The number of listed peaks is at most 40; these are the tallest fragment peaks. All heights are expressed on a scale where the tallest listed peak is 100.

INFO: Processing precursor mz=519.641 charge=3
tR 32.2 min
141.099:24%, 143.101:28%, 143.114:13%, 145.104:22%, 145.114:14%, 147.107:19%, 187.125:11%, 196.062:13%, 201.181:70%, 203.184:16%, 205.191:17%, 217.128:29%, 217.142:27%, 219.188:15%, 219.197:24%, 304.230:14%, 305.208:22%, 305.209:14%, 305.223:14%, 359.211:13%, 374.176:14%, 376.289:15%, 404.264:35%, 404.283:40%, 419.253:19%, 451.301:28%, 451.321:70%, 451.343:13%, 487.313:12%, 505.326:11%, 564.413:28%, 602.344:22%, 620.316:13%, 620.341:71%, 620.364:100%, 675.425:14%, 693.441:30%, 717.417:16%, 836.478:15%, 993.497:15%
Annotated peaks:
ion	m/z
y1	451.32
y2	564.41
y3	693.44
b1	404.28
b2	505.33
b3	620.36
b4	717.42
b6	993.50
y3-H2O	675.43
b2-H2O	487.31
b3-H2O	602.34
a1	376.29
PFE internal	374.18
intact tag	305.21
Interpretation: (+304.21)-VTDPFELK(+304.21)
Confidence: 0.99
Next best: -
PTMs: an iTRAQ 8-plex tag on the N-terminus and an iTRAQ 8-plex tag on K8; Molecular formula: C58[13C]14H117N15[15N]2O20; Theoretical neutral mass: 1555.9071 Da; Cleavages seen: 7 of 7; Protein: DNA methylase (TEU_00120, A0A097QQV3); Species: Thermococcus eurythermalis; Order not fixed by the main ion series: none

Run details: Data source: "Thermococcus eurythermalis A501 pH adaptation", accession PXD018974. Taxonomy: Thermococcus eurythermalis. The sample: strain: A501; material: cells; medium: Thermococcales rich medium; time: mid-exponential phase; mixed conditions: pH 4, pH 7 (control), pH 9; genome: CP008887-CP008888. Digested with trypsin. The instrument was TripleTOF 5600.